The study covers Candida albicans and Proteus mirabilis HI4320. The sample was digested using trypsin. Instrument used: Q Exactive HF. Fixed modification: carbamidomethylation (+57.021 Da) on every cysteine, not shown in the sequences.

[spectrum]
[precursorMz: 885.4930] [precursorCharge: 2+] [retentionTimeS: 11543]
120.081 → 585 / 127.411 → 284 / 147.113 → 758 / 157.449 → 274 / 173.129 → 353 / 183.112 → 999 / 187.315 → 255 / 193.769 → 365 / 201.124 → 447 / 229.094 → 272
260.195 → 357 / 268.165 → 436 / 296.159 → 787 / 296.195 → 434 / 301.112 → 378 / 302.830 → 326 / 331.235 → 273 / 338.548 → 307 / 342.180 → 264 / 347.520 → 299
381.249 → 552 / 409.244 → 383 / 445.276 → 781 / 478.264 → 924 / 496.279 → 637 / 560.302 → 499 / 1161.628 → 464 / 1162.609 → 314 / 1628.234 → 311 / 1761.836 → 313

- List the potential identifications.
    (-17.03)-QALLSIFNNLLDNAIK	0.99

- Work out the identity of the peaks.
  [(183.112, "int LS-H2O"), (478.264, "b5-H2O"), (296.159, "b3"), (445.276, "y4"), (147.113, "y1"), (496.279, "b5"), (120.081, "F immonium"), (381.249, "a4"), (560.302, "y5"), (1161.628, "y10"), (201.124, "int LS"), (268.165, "a3"), (409.244, "b4"), (301.112, "int DNA"), (260.195, "y2"), (173.129, "int LS-CO"), (331.235, "y3"), (229.094, "int NN")]

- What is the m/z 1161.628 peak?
  m/z 1161.628 = y10; the last 10 residues (FNNLLDNAIK), charge 1+.